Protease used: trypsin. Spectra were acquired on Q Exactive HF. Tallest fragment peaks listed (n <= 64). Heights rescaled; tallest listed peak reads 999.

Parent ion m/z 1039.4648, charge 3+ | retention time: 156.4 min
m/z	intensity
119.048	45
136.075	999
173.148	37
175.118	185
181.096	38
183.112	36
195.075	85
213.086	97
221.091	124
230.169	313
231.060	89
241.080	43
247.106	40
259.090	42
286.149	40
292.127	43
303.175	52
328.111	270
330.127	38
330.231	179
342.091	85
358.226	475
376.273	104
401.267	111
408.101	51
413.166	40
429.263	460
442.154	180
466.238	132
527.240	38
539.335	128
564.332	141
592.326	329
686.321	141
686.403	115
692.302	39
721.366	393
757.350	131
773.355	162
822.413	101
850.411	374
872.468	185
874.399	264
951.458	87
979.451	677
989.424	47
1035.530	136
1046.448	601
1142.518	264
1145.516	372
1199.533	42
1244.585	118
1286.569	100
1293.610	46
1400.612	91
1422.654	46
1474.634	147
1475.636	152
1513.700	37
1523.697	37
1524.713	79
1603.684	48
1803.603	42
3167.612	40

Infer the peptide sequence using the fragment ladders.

The precursor ion (m/z 1039.4648, charge 3+) has a neutral mass of 3115.373 Da.

y series from the C-terminal end, starting value H2O + H+ (19.018):
y1 175.118: +156.100 = R
y2 303.175: +128.057 = Q
y3 466.238: +163.063 = Y
y5 686.321: +220.083 = a gap, perhaps G + Y
y6 773.355: +87.034 = S
y7 874.399: +101.044 = T
y8 989.424: +115.025 = D
y9 1046.448: +57.024 = G
y10 1145.516: +99.068 = V
y11 1244.585: +99.069 = V
y13 1474.634: +230.049 = possibly D + D
y14 1603.684: +129.050 = E
Going from the last y ion to the whole peptide (MH+): 1512.70 = a gap, not read here

b fragments, read from the N-terminus, starting with one proton (1.007):
b1 358.226: +357.219 = Q with the terminal +229.16
b2 429.263: +71.037 = A
b3 592.326: +163.063 = Y
b4 721.366: +129.040 = E
b5 850.411: +129.045 = E
b6 979.451: +129.040 = E
b7 1142.518: +163.067 = Y
b8 1199.533: +57.015 = G
b9 1286.569: +87.036 = S
b10 1400.612: +114.043 = N
b11 1513.700: +113.088 = L/I

That gives (+229.16)-QAYEEEYGSNLE[230.049 Da]VVGDTS[220.083 Da]YQR; these steps do not settle the rest. Read L as L or I.

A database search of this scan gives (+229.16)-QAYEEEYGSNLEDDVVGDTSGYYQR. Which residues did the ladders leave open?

- DD: calculated 230.054, observed 230.049
- GY: calculated 220.085, observed 220.083
Its calculated mass is 3115.373 Da, and the precursor gives 3115.373.

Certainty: high
Peak assignments:
136.075  imm. Y
979.451  b6
1046.448  y9
358.226  b1
429.263  b2
721.366  b4
850.411  b5
1145.516  y10
592.326  b3
230.169  whole tag
874.399  y7
1142.518  b7
175.118  y1
330.231  a1
773.355  y6
1475.636  y13+i
1474.634  y13
686.321  y5
564.332  a3
466.238  y3
221.091  int YG
1244.585  y11
401.267  a2
822.413  a5
1286.569  b9
1400.612  b10
231.060  int DD
951.458  a6
303.175  y2
1603.684  y14
989.424  y8
241.080  int EE-H2O
292.127  int YQ
259.090  int EE
1199.533  b8
286.149  y2-NH3
330.127  int DDV
1513.700  b11